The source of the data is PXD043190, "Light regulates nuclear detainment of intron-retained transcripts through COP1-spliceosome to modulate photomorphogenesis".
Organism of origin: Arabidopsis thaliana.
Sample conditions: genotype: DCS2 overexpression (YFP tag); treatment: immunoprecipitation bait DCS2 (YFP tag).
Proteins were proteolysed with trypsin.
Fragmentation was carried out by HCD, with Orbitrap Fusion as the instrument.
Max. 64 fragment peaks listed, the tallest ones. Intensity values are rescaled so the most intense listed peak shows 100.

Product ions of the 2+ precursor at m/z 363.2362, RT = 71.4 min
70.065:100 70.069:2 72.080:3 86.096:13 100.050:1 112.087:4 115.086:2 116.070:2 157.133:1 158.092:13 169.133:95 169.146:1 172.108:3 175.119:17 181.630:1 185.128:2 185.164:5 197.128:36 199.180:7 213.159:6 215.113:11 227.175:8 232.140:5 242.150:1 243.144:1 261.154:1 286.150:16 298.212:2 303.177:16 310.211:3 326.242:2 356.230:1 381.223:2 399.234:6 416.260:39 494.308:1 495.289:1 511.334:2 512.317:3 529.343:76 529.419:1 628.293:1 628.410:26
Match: PVILAGR
Probability: 0.99
Mods: none
Molecular formula: C33H60N10O8
Calculated mass: 724.4596 Da
Error: -2.4 ppm
Intensity explained: 95%
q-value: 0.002
Neutral mass: 724.458 Da
Peptide ends: one end was not made by the enzyme
Fragment ions:
70.065,Imm-P
72.080,Imm-V
86.096,Imm-L/I
112.087,Imm-R-17
157.133,internal LA-28
158.092,y1-17
169.133,a2
175.119,y1
185.128,internal LA
185.164,internal VI-28
197.128,b2
199.180,internal IL-28
213.159,internal VI
215.113,y2-17
227.175,internal IL
232.140,y2
242.150,internal LAG
286.150,y3-17
298.212,internal ILA
303.177,y3
310.211,b3
326.242,internal VIL
399.234,y4-17
416.260,y4
512.317,y5-17
529.343,y5
628.410,y6